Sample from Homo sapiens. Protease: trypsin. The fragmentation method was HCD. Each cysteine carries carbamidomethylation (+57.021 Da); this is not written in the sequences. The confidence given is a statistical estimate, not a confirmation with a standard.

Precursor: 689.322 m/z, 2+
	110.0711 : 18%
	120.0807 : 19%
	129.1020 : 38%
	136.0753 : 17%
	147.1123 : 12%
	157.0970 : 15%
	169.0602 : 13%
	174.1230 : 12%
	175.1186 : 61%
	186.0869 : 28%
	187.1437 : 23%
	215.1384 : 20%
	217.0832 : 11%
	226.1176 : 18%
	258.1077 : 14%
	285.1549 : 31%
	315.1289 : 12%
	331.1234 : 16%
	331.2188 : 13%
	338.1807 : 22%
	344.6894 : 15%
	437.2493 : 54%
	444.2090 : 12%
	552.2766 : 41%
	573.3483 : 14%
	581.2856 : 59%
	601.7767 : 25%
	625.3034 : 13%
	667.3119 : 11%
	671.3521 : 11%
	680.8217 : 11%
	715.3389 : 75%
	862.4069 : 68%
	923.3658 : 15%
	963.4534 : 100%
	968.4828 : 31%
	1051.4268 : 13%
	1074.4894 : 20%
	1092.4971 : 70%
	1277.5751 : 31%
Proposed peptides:
1) VGQETFYDVYR as its M+1 isotope 90%
Mods: none; Explained intensity: 67%; Backbone bonds with an ion: 10 of 10; Protein match: Ubiquinol-cytochrome c reductase complex assembly factor 5 (UQCC5, Q8WVI0); Protein's organism: Homo sapiens; Precursor neutral mass: 1376.629 Da (M+1 peak); Stretches of unproven order: none
Fragment annotation:
y1	175.1186
y2	338.1807
y3	437.2493
y4	552.2766
y5	715.3389
y6	862.4069
y7	963.4534
y8	1092.4971
y10	1277.5751
b2	157.0970
b3	285.1549
y8-H2O	1074.4894
y9-H2O^2	601.7767
a2	129.1020
int GQ	186.0869
int QE	258.1077
int GQE	315.1289
imm(F)	120.0807
imm(Y)	136.0753